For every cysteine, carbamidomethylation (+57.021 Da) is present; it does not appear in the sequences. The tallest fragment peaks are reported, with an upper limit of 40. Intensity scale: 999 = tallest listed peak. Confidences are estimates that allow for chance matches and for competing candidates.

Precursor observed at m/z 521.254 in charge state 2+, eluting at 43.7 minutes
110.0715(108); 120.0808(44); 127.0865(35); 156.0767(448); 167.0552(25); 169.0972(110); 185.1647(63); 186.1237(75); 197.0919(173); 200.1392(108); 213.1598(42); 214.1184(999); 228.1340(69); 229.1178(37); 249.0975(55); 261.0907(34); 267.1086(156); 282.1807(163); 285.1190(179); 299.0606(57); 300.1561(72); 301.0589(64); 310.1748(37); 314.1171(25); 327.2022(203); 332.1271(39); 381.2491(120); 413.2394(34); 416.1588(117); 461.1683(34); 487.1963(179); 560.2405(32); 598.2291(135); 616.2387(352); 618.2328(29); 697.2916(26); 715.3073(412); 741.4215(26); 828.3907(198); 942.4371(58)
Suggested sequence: VNIVEAMEH, 0.99
Cleavages seen: 8 of 8
Residues whose order the peaks leave open: none
Interpreted peaks: [(156.0767, "y1"), (285.1190, "y2"), (416.1588, "y3"), (487.1963, "y4"), (616.2387, "y5"), (715.3073, "y6"), (828.3907, "y7"), (942.4371, "y8"), (214.1184, "b2"), (327.2022, "b3"), (267.1086, "y2-18"), (598.2291, "y5-18"), (697.2916, "y6-18"), (197.0919, "b2-17"), (310.1748, "b3-17"), (186.1237, "a2"), (185.1647, "int(IV-28)"), (200.1392, "int(NI-28)"), (213.1598, "int(IV)"), (228.1340, "int(NI)"), (229.1178, "int(VE)"), (261.0907, "int(ME)"), (300.1561, "int(VEA)"), (314.1171, "int(EAM-18)"), (332.1271, "int(EAM)"), (413.2394, "int(IVEA)"), (461.1683, "int(EAME)"), (110.0715, "Imm-H")]

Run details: Sample species: Homo sapiens. Which fragmentation method? HCD.